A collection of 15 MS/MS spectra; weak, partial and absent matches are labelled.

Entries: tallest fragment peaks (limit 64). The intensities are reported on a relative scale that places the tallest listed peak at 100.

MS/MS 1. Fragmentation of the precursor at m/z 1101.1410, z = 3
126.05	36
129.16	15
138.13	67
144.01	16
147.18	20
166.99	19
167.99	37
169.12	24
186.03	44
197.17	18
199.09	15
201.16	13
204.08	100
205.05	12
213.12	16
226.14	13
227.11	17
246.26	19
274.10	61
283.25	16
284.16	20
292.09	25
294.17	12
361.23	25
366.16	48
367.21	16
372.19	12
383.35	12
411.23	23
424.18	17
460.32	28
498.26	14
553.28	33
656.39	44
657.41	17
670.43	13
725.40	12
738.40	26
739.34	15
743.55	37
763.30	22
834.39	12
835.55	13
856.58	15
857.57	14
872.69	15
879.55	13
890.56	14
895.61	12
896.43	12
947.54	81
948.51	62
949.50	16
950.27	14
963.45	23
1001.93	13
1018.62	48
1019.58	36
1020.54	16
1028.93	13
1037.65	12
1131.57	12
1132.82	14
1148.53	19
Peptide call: NAPPGGDEPLAETES[Phospho]ES[Phospho]EAELAGFSPVVDVK
Estimated confidence: weak
Not ruled out: NAPPGGDEPLAET[Phospho]ESES[Phospho]EAELAGFSPVVDVK - very weak; NAPPGGDEPLAET[Phospho]ES[Phospho]ESEAELAGFSPVVDVK - very weak
Annotated peaks for the first candidate: 147.18 = y(1), 246.26 = y(2), 361.23 = y(3), 460.32 = y(4), 656.39 = y(6), 743.55 = y(7), 890.56 = y(8), 947.54 = y(9), 1018.62 = y(10), 186.03 = b(2), 283.25 = b(3), 738.40 = b(8), 835.55 = b(9), 1148.53 = b(12), 129.16 = y(1)-H2O, 1131.57 = b(12)-NH3 or y(11), 657.41 = y(6) 13C, 739.34 = b(8) 13C

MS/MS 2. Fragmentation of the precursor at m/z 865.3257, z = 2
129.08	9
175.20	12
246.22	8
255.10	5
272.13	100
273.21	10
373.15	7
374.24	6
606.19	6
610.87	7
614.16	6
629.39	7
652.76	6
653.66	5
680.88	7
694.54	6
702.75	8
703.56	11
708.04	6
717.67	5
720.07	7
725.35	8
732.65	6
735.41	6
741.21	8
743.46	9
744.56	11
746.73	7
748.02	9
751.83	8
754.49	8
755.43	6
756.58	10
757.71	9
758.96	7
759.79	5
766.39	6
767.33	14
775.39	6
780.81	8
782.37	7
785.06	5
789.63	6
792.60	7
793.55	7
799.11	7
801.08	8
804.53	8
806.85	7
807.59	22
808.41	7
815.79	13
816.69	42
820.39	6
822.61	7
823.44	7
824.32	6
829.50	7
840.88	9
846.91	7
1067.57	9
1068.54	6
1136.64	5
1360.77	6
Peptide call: no peptide assigned

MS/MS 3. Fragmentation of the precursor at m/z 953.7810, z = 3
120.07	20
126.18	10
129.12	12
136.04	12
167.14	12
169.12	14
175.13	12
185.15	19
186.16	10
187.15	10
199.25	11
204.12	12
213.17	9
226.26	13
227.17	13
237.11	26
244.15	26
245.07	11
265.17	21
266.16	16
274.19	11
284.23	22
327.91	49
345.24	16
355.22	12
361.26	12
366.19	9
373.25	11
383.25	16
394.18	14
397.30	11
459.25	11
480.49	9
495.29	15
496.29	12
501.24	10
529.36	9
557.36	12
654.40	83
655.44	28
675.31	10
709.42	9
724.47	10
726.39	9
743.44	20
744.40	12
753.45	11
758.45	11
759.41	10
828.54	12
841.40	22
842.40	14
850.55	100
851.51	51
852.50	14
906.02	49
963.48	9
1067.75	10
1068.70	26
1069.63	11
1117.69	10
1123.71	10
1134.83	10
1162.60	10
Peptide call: unknown

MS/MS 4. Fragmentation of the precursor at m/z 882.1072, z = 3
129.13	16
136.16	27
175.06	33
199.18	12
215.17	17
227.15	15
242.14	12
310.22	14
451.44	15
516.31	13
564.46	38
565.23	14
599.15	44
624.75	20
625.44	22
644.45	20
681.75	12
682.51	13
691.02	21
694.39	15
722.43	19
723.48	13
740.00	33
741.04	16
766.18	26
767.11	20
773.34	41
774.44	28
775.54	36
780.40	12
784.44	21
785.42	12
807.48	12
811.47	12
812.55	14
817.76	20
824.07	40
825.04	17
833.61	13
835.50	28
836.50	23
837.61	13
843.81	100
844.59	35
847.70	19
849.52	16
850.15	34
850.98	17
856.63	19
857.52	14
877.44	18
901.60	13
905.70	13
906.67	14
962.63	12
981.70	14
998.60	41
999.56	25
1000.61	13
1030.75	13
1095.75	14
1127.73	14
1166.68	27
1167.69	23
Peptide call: LTIQEHLYPAPSS[Phospho]PEKEQLLDR
Estimated confidence: strong
Not ruled out: LTIQEHLYPAPS[Phospho]SPEKEQLLDR - very weak
Calculated mass: 2643.2945 Da; Bond coverage: 13 of 21
Annotated peaks for the first candidate: 175.06 = y(1), 516.31 = y(4), 644.45 = y(5), 773.34 = y(6), 901.60 = y(7), 451.44 = y(7)²⁺, 1127.73 = y(9), 564.46 = y(9)²⁺, 740.00 = y(12)²⁺, 775.54 = y(13)²⁺, 824.07 = y(14)²⁺, 905.70 = y(15)²⁺, 1030.75 = y(17)²⁺, 215.17 = b(2), 722.43 = b(6), 835.50 = b(7), 998.60 = b(8), 1166.68 = b(10), 682.51 = y(11)-H2O²⁺, 856.63 = y(15)-H3PO4²⁺, 981.70 = y(17)-H3PO4²⁺, 310.22 = b(3)-H2O, 694.39 = a(6), 807.48 = a(7), 849.52 = precursor-H3PO4³⁺, 136.16 = imm. Y, 999.56 = b(8) 13C, 1167.69 = b(10) 13C

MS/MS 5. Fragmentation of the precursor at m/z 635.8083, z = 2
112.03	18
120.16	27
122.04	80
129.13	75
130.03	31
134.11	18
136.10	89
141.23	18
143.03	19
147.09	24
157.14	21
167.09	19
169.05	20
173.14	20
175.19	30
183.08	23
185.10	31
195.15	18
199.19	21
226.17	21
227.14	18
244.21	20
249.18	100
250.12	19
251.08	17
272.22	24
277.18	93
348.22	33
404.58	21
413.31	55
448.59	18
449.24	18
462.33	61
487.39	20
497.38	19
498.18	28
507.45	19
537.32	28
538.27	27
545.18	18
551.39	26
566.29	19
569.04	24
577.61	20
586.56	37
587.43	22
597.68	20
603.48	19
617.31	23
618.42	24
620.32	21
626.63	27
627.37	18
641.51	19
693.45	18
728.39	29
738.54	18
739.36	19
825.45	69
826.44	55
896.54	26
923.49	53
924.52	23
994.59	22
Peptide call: YLAPSGPSGT[Phospho]LK
Estimated confidence: weak
Not ruled out: YLAPSGPS[Phospho]GTLK - weak
Annotated peaks for the first candidate: 147.09 = y(1), 498.18 = y(4), 739.36 = y(7), 826.44 = y(8), 923.49 = y(9), 462.33 = y(9)²⁺, 994.59 = y(10), 277.18 = b(2), 348.22 = b(3), 129.13 = y(1)-H2O, 487.39 = y(5)-H3PO4, 728.39 = y(8)-H3PO4, 825.45 = y(9)-H3PO4, 413.31 = y(9)-H3PO4²⁺, 896.54 = y(10)-H3PO4, 249.18 = a(2), 586.56 = precursor-H3PO4²⁺, 924.52 = y(9) 13C

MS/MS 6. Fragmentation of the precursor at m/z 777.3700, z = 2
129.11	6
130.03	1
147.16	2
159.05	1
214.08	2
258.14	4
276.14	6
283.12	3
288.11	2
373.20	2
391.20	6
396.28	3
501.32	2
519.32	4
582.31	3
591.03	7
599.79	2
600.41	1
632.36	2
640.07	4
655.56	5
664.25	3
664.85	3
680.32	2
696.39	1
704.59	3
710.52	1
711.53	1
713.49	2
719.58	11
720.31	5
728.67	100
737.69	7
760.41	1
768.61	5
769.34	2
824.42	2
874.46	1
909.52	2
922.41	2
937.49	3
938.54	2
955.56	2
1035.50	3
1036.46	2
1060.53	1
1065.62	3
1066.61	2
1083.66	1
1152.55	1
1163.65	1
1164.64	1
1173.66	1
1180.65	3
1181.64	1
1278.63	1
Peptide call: GRRS[Phospho]SLPVTEDEK
Estimated confidence: moderate
Not ruled out: GRRSS[Phospho]LPVTEDEK - very weak
Annotated peaks for the first candidate: 276.14 = y(2), 391.20 = y(3), 214.08 = b(2), 582.31 = b(10)²⁺, 129.11 = y(1)-H2O, 258.14 = y(2)-H2O, 373.20 = y(3)-H2O, 519.32 = b(4)-H2O, 1065.62 = b(10)-H3PO4, 1180.65 = b(11)-H3PO4, 591.03 = b(11)-H3PO4²⁺, 655.56 = b(12)-H3PO4²⁺, 728.67 = precursor-H3PO4²⁺, 1066.61 = b(10)-H3PO4 13C, 1181.64 = b(11)-H3PO4 13C

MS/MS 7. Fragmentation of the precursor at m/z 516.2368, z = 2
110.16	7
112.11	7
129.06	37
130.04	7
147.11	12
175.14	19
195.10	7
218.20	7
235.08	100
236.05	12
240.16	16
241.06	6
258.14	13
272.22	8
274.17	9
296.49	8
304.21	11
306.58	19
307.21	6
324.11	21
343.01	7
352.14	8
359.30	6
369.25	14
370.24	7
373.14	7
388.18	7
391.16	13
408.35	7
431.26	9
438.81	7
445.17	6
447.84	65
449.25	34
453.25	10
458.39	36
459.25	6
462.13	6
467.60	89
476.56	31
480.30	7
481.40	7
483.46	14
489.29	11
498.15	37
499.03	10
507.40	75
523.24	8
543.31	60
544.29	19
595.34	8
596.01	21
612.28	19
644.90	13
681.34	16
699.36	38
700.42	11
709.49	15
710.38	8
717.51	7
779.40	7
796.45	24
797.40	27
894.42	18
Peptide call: HPSS[Phospho]PSALR
Estimated confidence: very strong
Calculated mass: 1030.4597 Da; Bond coverage: 5 of 8
Annotated peaks: 175.14 = y(1), 359.30 = y(3), 543.31 = y(5), 272.22 = y(5)²⁺, 797.40 = y(7), 894.42 = y(8), 447.84 = y(8)²⁺, 235.08 = b(2), 489.29 = b(4), 612.28 = y(6)-H3PO4, 699.36 = y(7)-H3PO4, 779.40 = y(7)-H2O, 796.45 = y(8)-H3PO4, 304.21 = b(3)-H2O, 391.16 = b(4)-H3PO4, 467.60 = precursor-H3PO4²⁺, 507.40 = precursor-H2O²⁺, 544.29 = y(5) 13C, 700.42 = y(7)-H3PO4 13C

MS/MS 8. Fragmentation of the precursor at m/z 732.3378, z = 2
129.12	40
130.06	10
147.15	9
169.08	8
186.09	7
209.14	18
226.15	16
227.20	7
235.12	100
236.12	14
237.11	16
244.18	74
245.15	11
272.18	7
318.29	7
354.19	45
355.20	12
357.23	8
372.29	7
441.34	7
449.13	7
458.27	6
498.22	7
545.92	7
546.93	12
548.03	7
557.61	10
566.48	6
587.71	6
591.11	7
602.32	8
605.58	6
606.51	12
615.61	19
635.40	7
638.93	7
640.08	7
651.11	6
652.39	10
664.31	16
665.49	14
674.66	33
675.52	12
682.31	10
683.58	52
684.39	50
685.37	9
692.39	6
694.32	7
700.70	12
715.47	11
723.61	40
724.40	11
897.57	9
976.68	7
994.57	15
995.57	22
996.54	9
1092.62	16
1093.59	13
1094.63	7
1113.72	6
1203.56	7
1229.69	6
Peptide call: HPHPGSS[Phospho]PETLPK
Estimated confidence: moderate
Not ruled out: HPHPGS[Phospho]SPETLPK - very weak
Annotated peaks for the first candidate: 147.15 = y(1), 244.18 = y(2), 357.23 = y(3), 458.27 = y(4), 684.39 = y(6), 995.57 = y(9), 1092.62 = y(10), 546.93 = y(10)²⁺, 1229.69 = y(11), 615.61 = y(11)²⁺, 235.12 = b(2), 372.29 = b(3), 129.12 = y(1)-H2O, 226.15 = y(2)-H2O, 897.57 = y(9)-H3PO4, 994.57 = y(10)-H3PO4, 566.48 = y(11)-H3PO4²⁺, 606.51 = y(11)-H2O²⁺, 354.19 = b(3)-H2O, 682.31 = b(7)-H3PO4, 683.58 = precursor-H3PO4²⁺, 723.61 = precursor-H2O²⁺, 355.20 = b(3)-H2O 13C, 685.37 = y(6) 13C, 996.54 = y(9) 13C, 1093.59 = y(10) 13C

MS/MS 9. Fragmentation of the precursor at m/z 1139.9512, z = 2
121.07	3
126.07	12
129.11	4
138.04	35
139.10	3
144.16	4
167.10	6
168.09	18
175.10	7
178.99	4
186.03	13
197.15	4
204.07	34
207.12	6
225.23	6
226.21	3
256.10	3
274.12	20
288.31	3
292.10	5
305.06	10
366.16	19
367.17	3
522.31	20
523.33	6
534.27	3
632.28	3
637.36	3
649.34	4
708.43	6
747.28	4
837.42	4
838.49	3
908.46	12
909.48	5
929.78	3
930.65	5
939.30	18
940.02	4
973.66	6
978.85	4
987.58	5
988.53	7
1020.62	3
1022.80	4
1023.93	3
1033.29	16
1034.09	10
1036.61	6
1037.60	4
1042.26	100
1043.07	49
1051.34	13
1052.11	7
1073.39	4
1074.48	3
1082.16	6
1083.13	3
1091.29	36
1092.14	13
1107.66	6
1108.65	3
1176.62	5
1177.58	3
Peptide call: HS[Phospho]PTEDEES[Phospho]AKAEADAYIR
Estimated confidence: moderate
Not ruled out: HSPT[Phospho]EDEES[Phospho]AKAEADAYIR - very weak
Annotated peaks for the first candidate: 175.10 = y(1), 288.31 = y(2), 522.31 = y(4), 637.36 = y(5), 708.43 = y(6), 837.42 = y(7), 908.46 = y(8), 1036.61 = y(9), 1107.66 = y(10), 305.06 = b(2), 632.28 = b(5), 747.28 = b(6), 1176.62 = y(11)-H3PO4, 207.12 = b(2)-H3PO4, 534.27 = b(5)-H3PO4, 649.34 = b(6)-H3PO4, 939.30 = y(16)²⁺ or y(17)-H3PO4²⁺, 1091.29 = precursor-H3PO4²⁺, 523.33 = y(4) 13C, 909.48 = y(8) 13C, 1037.60 = y(9) 13C, 1108.65 = y(10) 13C, 1177.58 = y(11)-H3PO4 13C

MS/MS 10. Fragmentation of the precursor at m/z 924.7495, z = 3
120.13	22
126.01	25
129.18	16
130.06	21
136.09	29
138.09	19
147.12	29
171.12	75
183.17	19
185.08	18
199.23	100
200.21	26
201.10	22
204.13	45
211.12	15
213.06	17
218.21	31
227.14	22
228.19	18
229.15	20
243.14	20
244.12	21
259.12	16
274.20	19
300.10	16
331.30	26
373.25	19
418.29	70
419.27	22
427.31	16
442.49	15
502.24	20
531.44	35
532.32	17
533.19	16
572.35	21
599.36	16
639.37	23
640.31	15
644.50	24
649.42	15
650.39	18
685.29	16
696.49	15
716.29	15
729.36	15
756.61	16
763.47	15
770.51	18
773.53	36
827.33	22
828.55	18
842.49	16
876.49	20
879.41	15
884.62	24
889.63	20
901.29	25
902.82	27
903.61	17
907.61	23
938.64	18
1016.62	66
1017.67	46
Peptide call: none found

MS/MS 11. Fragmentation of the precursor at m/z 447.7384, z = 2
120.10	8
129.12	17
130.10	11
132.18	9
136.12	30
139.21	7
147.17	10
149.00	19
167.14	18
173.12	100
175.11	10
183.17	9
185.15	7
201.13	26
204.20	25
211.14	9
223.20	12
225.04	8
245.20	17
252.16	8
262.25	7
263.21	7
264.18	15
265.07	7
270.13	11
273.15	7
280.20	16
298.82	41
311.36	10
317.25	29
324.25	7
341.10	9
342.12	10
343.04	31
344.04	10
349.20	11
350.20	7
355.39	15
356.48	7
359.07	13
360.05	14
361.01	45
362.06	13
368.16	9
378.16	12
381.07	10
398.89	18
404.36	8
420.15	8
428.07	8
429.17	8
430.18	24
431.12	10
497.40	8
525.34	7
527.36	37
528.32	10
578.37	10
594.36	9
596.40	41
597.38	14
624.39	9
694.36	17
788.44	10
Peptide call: SLS[Phospho]PIIGK
Estimated confidence: very strong
Calculated mass: 893.4623 Da; Bond coverage: 7 of 7
Annotated peaks: 147.17 = y(1), 204.20 = y(2), 317.25 = y(3), 430.18 = y(4), 527.36 = y(5), 264.18 = y(5)²⁺, 694.36 = y(6), 404.36 = y(7)²⁺, 201.13 = b(2), 368.16 = b(3), 578.37 = b(5), 129.12 = y(1)-H2O, 596.40 = y(6)-H3PO4, 298.82 = y(6)-H3PO4²⁺, 183.17 = b(2)-H2O, 270.13 = b(3)-H3PO4, 173.12 = a(2), 398.89 = precursor-H3PO4²⁺, 528.32 = y(5) 13C, 597.38 = y(6)-H3PO4 13C

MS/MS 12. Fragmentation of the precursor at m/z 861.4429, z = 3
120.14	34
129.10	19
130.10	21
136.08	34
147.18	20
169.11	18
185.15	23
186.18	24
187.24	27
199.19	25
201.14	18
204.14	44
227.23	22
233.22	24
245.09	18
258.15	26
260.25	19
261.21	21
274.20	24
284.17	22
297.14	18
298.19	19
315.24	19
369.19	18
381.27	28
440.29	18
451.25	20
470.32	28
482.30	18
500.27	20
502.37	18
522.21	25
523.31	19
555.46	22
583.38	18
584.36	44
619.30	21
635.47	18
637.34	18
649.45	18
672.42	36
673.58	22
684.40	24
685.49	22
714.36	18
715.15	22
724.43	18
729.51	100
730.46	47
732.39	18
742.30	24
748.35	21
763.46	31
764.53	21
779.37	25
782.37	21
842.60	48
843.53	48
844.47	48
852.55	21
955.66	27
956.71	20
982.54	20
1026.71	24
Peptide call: FLPPEDT[Phospho]PPPAQGEALLGGLELIK
Estimated confidence: very strong
Calculated mass: 2581.3081 Da; Bond coverage: 12 of 23
Annotated peaks: 147.18 = y(1), 260.25 = y(2), 187.24 = y(3)²⁺, 502.37 = y(4), 672.42 = y(6), 729.51 = y(7), 842.60 = y(8), 955.66 = y(9), 1026.71 = y(10), 261.21 = b(2), 584.36 = b(5), 714.36 = b(13)²⁺, 129.10 = y(1)-H2O, 130.10 = y(1)-NH3, 782.37 = b(7)-H3PO4, 233.22 = a(2), 120.14 = imm. F, 730.46 = y(7) 13C, 956.71 = y(9) 13C

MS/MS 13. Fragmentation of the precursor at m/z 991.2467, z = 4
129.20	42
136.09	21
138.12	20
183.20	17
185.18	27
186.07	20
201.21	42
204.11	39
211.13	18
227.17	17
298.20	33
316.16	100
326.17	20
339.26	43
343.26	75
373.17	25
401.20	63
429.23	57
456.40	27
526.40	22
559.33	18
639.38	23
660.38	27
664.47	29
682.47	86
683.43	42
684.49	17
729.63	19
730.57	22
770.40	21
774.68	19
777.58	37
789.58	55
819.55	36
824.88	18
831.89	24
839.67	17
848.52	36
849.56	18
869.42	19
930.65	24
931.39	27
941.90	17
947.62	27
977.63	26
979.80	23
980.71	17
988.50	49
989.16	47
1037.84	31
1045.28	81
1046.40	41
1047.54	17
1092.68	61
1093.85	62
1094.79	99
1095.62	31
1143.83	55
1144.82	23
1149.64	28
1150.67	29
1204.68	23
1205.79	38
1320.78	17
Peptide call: LSDIPLKPEVLAEDGVVLDS[Phospho]EDEVDSAVQHPELPVK
Estimated confidence: very strong
Calculated mass: 3960.9497 Da; Bond coverage: 20 of 35
Annotated peaks: 343.26 = y(3), 456.40 = y(4), 682.47 = y(6), 819.55 = y(7), 947.62 = y(8), 559.33 = y(10)²⁺, 1204.68 = y(11), 660.38 = y(12)²⁺, 774.68 = y(14)²⁺, 831.89 = y(15)²⁺, 1037.84 = y(18)²⁺, 1143.83 = y(20)²⁺, 201.21 = b(2), 316.16 = b(3), 429.23 = b(4), 526.40 = b(5), 639.38 = b(6), 1092.68 = b(10), 1205.79 = b(11), 789.58 = b(15)²⁺, 1150.67 = b(21)²⁺, 129.20 = y(1)-H2O, 326.17 = y(3)-NH3, 664.47 = y(6)-H2O, 988.50 = y(18)-H3PO4²⁺, 1045.28 = y(19)-H3PO4²⁺, 183.20 = b(2)-H2O, 298.20 = b(3)-H2O, 683.43 = y(6) 13C

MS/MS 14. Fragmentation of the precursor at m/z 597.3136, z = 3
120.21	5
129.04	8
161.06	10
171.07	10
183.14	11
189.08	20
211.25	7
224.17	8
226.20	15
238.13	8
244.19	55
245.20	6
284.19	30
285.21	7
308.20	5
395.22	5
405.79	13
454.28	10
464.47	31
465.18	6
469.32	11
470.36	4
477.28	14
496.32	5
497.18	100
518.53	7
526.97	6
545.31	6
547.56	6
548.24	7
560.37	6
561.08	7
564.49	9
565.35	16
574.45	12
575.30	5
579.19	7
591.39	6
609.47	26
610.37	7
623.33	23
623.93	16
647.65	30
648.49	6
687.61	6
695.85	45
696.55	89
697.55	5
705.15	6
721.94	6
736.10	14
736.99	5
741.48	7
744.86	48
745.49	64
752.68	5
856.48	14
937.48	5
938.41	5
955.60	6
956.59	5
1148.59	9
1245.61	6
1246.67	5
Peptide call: TSLPPIS[Phospho]PGRYSPIPK
Estimated confidence: weak
Not ruled out: TSLPPISPGRYS[Phospho]PIPK - weak
Annotated peaks for the first candidate: 244.19 = y(2), 454.28 = y(4), 696.55 = y(12)²⁺, 744.86 = y(13)²⁺, 497.18 = y(13)³⁺, 189.08 = b(2), 496.32 = b(5), 609.47 = b(6), 129.04 = y(1)-H2O, 226.20 = y(2)-H2O, 736.10 = y(13)-H2O²⁺, 752.68 = y(14)-H3PO4²⁺, 171.07 = b(2)-H2O, 284.19 = b(3)-H2O, 161.06 = a(2), 464.47 = y(13)-H3PO4³⁺ or y(12)³⁺, 647.65 = y(12)-H3PO4²⁺ or y(11)²⁺, 610.37 = b(6) 13C

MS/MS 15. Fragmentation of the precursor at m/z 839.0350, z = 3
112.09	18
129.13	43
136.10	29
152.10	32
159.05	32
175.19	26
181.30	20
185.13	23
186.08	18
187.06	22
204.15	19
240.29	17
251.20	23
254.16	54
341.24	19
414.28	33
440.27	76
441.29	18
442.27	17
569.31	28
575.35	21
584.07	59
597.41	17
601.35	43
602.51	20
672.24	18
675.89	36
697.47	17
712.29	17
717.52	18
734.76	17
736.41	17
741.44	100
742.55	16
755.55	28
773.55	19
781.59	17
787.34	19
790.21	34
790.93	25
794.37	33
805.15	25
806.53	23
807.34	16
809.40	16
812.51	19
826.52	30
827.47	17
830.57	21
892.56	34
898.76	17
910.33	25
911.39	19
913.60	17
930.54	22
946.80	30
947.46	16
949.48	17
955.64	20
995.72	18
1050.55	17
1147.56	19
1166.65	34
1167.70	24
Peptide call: RPSADS[Phospho]ESPGTPSPDGAAWEPPAR
Estimated confidence: weak
Not ruled out: RPSADSES[Phospho]PGTPSPDGAAWEPPAR - very weak; RPS[Phospho]ADSESPGTPSPDGAAWEPPAR - very weak; RPSADSESPGT[Phospho]PSPDGAAWEPPAR - very weak
Annotated peaks for the first candidate: 175.19 = y(1), 440.27 = y(4), 569.31 = y(5), 826.52 = y(7), 1166.65 = y(11), 584.07 = y(11)²⁺, 675.89 = y(13)²⁺, 254.16 = b(2), 341.24 = b(3), 910.33 = b(8), 781.59 = b(15)²⁺, 809.40 = y(7)-NH3, 717.52 = y(14)-H2O²⁺, 1147.56 = b(11)-H2O, 129.13 = a(1), 806.53 = precursor-H3PO4³⁺, 159.05 = imm. W, 441.29 = y(4) 13C, 827.47 = y(7) 13C, 1167.70 = y(11) 13C

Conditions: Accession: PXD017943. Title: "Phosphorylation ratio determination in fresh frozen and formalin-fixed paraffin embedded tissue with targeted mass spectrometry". The biological source of the sample is Homo sapiens. Source instrument: Orbitrap Fusion Lumos. Low-resolution MS/MS; allow 0.5 m/z on fragment masses.